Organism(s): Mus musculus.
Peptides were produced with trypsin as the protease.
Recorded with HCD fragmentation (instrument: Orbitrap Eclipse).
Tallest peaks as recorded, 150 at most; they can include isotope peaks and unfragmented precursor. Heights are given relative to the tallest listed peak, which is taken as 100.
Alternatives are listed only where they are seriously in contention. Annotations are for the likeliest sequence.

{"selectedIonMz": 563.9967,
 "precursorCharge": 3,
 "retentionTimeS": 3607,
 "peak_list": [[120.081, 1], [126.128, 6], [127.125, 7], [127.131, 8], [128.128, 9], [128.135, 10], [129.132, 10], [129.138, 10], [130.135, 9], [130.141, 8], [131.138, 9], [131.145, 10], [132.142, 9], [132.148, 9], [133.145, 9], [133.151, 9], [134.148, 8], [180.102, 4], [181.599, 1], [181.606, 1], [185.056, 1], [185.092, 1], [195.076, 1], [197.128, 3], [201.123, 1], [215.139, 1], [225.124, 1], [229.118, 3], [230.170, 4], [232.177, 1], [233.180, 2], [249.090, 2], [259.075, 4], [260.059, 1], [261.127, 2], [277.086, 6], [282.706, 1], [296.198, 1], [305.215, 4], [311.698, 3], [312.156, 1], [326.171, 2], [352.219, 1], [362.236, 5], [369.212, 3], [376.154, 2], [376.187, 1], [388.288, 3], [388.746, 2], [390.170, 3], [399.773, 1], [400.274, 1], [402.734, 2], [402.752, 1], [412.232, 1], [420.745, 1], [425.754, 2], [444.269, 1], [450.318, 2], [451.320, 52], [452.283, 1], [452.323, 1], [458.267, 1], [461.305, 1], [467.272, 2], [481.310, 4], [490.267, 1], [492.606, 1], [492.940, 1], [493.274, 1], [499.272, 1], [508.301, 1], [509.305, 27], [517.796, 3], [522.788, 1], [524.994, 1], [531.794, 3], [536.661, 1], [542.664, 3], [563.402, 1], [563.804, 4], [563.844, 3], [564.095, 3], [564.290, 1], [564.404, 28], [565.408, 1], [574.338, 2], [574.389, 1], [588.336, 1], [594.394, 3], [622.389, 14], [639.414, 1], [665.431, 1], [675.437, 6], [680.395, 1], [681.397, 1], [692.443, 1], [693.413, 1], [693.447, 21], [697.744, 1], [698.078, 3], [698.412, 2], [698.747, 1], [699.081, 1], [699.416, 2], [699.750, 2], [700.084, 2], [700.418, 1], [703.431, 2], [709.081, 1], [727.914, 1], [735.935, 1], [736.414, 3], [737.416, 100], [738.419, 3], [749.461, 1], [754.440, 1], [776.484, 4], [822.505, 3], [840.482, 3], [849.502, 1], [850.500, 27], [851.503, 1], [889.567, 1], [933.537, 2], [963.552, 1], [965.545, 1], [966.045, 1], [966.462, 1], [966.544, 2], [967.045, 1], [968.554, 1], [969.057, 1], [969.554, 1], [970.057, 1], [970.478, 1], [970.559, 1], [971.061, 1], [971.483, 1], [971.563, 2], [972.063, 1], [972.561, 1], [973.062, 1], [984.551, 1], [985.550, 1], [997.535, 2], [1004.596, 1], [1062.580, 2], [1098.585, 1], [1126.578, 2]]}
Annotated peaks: 451.320 [y1 +K[TMTpro]]; 282.706 [y2²⁺ +L]; 693.447 [y3 +E]; 840.482 [y4 +M[Oxidation]]; 420.745 [y4²⁺]; 362.236 [b1 +[TMTpro]-G]; 509.305 [b2 +F]; 622.389 [b3 +I]; 737.416 [b4 +D]; 850.500 [b5 +L]; 997.535 [b6 +M[Oxidation]]; 1126.578 [b7 +E]; 675.437 [y3-H2O]; 776.484 [y4-CH4SO]; 388.746 [y4-CH4SO²⁺]; 412.232 [y4-NH3²⁺]; 889.567 [y5-CH4SO]; 1004.596 [y6-CH4SO]; 933.537 [b6-CH4SO]; 1062.580 [b7-CH4SO]; 481.310 [a2]; 594.394 [a3]; 822.505 [a5]; 1098.585 [a7]; 542.664 [parent-CH4SO³⁺]; 201.123 [int ID-CO]; 229.118 [int ID]; 249.090 [int M[Oxidation]E-CO]; 259.075 [int M[Oxidation]E-H2O]; 261.127 [int LM[Oxidation]]; 277.086 [int M[Oxidation]E]; 376.154 [int DLM[Oxidation]]; 376.187 [int FID]; 390.170 [int LM[Oxidation]E]; 120.081 [imm. F]; 305.215 [intact tag]; 126.128 [tag reporter]; 127.125 [tag reporter]; 127.131 [tag reporter]; 128.128 [tag reporter]; 128.135 [tag reporter]; 129.132 [tag reporter]; 129.138 [tag reporter]; 130.135 [tag reporter]; 130.141 [tag reporter]; 131.138 [tag reporter]; 131.145 [tag reporter]; 132.142 [tag reporter]; 132.148 [tag reporter]; 133.145 [tag reporter]; 133.151 [tag reporter]; 134.148 [tag reporter]; 452.323 [y1 isotope]; 738.419 [b4 isotope]; 851.503 [b5 isotope]
First choice: [TMTpro]-GFIDLM[Oxidation]ELK[TMTpro], 90%; alternatively [TMTpro]-GFLDIM[Oxidation]EIK[TMTpro], 5%
The sequence fits with Ile and with Leu.
Molecular formula: C65[13C]14H130N12[15N]4O21S
Monoisotopic mass: 1688.9668 Da
Matched intensity: 75%
Backbone bonds with an ion: 8 of 8
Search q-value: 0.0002
Termini: one end was not made by the enzyme